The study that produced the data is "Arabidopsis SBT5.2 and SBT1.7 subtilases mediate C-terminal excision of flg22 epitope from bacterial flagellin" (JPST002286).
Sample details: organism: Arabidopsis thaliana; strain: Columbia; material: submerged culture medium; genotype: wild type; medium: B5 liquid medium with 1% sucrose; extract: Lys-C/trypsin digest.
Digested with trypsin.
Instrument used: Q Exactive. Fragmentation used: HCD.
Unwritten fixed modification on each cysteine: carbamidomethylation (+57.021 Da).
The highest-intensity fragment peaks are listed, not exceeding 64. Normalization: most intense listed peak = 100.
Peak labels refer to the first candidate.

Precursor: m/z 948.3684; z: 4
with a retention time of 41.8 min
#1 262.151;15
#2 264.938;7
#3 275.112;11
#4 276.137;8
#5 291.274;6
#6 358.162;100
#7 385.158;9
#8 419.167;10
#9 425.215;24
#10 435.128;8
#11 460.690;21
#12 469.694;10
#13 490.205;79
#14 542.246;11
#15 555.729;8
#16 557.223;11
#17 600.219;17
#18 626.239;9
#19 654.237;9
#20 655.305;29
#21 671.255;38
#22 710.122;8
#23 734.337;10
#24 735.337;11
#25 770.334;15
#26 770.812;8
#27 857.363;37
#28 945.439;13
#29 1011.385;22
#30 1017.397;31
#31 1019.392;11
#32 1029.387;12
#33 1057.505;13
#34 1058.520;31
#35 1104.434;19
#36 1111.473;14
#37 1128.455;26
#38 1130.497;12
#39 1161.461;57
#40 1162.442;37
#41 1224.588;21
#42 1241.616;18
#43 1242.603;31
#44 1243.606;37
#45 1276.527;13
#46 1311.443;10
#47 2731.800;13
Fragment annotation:
262.151 y2
425.215 y3
655.305 y5
770.334 y6
857.363 y7
1017.397 y8
1104.434 y9
1161.461 y10
557.223 b6
671.255 b7
1029.387 b10
1128.455 b11
654.237 b7-17
1011.385 b10-18
600.219 PGGCNN internal
Interpretation: APGGCNNPCTVFQTNQYCCTNGQGSCSDTEYSR
Estimated confidence: 0.90
Modifications: only the fixed ones | Calculated monoisotopic mass: 3789.4607 Da | Explained intensity: 37% | Bonds covered: 12 of 32 | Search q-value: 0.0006 | Residues the ladder does not order: A1-N6, P8-T10, F12-Q23, T29-E30, S32-R33